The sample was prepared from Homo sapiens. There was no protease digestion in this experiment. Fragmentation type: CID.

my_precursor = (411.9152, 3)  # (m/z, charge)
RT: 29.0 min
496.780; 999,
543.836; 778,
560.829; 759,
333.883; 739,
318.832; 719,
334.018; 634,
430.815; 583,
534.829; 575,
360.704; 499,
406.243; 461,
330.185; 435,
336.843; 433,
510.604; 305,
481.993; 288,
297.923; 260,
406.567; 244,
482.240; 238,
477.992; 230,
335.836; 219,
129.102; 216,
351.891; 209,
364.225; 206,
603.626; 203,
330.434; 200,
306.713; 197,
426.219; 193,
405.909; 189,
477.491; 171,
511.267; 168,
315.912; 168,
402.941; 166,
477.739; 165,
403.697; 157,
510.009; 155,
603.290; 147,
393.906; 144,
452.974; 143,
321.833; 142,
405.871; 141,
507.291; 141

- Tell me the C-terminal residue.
  Phenylalanine, symbol F.

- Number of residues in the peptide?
  A total of 10 residues.

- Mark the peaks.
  {"507.29": "y4", "496.78": "y8^2+", "560.83": "y9^2+ +K", "306.71": "b5^2+", "364.23": "b6^2+ +D", "534.83": "b9^2+ +NVK", "405.91": "prec-H2O^3+", "406.24": "prec-NH3^3+"}

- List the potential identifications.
  IKKNKDNVKF [99%]